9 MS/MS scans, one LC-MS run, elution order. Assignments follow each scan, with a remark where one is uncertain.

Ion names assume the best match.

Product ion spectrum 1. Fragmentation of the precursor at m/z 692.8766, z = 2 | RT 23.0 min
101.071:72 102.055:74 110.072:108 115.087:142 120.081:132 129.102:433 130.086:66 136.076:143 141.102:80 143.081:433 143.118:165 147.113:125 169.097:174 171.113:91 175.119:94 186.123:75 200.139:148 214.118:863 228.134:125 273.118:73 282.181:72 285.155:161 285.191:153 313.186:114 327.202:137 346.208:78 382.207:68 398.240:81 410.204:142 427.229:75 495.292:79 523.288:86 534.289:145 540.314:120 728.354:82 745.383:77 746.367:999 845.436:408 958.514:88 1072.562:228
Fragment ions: no assignments
Suggested sequence: no confident match

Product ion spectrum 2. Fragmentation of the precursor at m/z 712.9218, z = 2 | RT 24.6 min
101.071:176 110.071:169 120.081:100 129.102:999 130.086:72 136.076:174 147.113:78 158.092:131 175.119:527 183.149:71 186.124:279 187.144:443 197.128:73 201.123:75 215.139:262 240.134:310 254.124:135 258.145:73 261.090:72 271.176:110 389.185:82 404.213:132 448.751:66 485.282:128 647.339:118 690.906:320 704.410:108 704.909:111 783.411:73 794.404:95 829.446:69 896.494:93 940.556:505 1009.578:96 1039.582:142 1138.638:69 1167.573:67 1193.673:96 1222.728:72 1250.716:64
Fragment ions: 129.10 a2, 175.12 y1, 101.07 imm Q, 158.09 y1-NH3, 704.91 parent-NH3++ M+1, 271.18 y2-NH3, 704.41 parent-NH3++, 1009.58 b10, 1222.73 a12, 1250.72 b12
Suggested sequence: GVPISRDGKVQLR
ID confidence: weak

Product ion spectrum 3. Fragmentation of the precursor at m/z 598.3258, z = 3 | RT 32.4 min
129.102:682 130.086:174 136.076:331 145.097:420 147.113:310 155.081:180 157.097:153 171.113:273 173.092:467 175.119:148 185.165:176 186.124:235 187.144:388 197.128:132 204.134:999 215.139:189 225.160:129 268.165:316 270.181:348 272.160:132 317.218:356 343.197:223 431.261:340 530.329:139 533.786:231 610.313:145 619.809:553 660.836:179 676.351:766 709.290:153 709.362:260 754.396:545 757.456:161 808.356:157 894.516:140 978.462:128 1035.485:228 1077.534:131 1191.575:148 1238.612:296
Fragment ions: no assignments
Suggested sequence: none found

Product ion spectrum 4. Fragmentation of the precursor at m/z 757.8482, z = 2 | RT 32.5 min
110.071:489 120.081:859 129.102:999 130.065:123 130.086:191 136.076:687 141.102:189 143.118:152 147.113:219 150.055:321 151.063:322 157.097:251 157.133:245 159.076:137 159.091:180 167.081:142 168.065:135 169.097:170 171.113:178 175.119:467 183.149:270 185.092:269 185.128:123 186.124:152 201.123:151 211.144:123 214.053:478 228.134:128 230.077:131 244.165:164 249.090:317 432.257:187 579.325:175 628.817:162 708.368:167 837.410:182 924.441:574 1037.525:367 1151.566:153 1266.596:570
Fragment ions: no assignments
Suggested sequence: unassigned

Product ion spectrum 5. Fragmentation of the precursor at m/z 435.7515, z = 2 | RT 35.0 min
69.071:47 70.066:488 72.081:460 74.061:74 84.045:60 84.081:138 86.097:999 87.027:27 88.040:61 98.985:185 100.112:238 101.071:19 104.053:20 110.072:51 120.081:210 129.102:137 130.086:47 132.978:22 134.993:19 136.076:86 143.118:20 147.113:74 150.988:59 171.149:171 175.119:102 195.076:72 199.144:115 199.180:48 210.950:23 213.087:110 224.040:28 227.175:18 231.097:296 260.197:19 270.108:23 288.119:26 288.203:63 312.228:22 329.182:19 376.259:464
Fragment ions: no assignments
Suggested sequence: not identified

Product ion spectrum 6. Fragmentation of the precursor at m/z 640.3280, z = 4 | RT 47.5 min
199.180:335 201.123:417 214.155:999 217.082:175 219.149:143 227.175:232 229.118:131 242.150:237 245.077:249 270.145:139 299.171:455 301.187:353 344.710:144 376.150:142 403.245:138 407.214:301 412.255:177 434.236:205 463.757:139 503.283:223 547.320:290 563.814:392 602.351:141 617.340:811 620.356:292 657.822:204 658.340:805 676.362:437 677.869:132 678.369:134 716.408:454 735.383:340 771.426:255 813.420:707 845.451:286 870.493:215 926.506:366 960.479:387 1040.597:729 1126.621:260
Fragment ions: no assignments
Suggested sequence: no peptide assigned

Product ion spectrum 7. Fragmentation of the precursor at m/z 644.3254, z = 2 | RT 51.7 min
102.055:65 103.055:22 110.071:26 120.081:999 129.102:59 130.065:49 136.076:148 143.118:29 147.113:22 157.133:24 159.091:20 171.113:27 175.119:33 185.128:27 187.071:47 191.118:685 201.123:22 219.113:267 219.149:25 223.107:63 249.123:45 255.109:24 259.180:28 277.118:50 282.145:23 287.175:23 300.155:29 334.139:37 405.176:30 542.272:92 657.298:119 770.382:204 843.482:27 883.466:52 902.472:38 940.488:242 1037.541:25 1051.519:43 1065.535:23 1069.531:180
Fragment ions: no assignments
Suggested sequence: none found

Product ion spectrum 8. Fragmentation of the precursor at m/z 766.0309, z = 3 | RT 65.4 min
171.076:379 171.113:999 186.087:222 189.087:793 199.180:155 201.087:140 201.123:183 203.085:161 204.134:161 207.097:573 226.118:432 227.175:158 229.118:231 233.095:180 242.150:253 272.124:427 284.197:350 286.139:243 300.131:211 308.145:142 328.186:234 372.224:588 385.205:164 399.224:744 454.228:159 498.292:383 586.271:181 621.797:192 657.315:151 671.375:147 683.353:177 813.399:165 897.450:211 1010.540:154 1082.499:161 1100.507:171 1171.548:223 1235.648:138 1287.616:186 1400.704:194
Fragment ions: no assignments
Suggested sequence: unknown

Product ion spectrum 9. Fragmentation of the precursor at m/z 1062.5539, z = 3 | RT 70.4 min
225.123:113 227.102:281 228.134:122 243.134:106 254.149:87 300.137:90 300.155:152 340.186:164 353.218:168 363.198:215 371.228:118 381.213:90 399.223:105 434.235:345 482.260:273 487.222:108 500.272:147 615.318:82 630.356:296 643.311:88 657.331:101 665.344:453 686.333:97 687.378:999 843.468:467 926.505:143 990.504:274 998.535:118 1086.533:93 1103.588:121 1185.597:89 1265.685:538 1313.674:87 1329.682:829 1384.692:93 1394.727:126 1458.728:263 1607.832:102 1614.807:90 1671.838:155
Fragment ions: no assignments
Suggested sequence: no reliable match

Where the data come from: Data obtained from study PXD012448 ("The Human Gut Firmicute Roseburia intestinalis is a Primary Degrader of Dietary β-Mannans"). Organism of origin: Roseburia intestinalis L1-82. The sample: strain: L1-82; genome: PRJNA30005; medium: YCFA with 0.5% glucose; time: mid-exponential phase. enzyme=trypsin. Fragmentation: HCD; instrument: Q Exactive.